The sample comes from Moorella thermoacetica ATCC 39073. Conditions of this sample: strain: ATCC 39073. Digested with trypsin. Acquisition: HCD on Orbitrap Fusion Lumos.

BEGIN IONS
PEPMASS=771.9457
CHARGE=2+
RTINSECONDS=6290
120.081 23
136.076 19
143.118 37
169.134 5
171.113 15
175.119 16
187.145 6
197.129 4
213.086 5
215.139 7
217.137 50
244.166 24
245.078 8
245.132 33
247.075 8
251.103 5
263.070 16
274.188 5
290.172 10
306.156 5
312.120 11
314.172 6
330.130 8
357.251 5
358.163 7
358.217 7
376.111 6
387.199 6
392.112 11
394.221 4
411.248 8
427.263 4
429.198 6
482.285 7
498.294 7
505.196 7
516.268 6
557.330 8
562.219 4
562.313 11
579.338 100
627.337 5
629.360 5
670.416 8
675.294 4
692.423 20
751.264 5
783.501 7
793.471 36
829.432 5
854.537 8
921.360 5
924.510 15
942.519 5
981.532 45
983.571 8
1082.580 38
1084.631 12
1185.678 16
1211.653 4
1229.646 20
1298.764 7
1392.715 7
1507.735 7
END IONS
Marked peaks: y_2 +PK = 244.166, y_3 +I = 357.251, y_5 +AE = 557.330, y_6 +I = 670.416, y_7 +I = 783.501, y_8 +A = 854.537, y_10 +TE = 1084.631, y_11 +T = 1185.678, y_12 +L = 1298.764, b_2 +ML = 245.132, b_3 +L = 358.217, a_2 = 217.137, int. EAI = 314.172
Putative IDs: {"MLLTTEAIIAEIPK": 0.99}
Modified residues: none
Theoretical neutral mass: 1541.8739 Da
Error: +1.9 ppm
Termini: one end was not made by the enzyme